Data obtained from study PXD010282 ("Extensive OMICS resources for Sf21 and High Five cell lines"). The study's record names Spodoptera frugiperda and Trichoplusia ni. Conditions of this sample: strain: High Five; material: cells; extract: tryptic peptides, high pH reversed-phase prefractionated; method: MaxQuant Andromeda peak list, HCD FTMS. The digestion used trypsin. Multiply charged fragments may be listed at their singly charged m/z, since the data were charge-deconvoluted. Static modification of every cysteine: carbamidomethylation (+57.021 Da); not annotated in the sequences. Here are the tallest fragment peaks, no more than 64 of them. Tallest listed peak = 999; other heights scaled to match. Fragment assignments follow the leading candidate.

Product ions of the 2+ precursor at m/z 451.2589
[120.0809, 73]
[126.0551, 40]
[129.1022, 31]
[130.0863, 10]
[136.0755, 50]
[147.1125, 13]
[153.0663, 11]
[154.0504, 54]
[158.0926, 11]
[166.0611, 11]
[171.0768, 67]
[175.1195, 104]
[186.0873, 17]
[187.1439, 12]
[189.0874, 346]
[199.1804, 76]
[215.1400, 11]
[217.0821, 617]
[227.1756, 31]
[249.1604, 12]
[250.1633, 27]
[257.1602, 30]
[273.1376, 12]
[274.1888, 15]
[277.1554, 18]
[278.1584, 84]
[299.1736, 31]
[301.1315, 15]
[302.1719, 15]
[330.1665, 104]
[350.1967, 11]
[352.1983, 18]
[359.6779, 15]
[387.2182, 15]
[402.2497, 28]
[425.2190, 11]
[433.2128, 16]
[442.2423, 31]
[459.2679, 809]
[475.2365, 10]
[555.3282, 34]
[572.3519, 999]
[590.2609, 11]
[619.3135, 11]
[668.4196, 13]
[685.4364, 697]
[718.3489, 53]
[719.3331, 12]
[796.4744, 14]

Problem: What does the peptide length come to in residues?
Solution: Length: 8 residues.

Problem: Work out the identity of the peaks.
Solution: 175.12 y1 +R, 274.19 y2 +V, 402.25 y3 +Q, 459.27 y4 +G, 572.35 y5 +L, 685.44 y6 +I, 217.08 b2 +SE, 330.17 b3 +I, 158.09 y1-NH3, 257.16 y2-NH3, 442.24 y4-NH3, 555.33 y5-NH3, 796.47 y7-H2O, 189.09 a2, 302.17 a3, 186.09 internal GQ, 199.18 internal IL-CO, 227.18 internal IL, 299.17 internal LGQ

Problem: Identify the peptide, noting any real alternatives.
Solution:
1. SEILGQVR 0.99

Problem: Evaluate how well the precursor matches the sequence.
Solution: Calculated m/z: 451.2587; error: +0.4 ppm.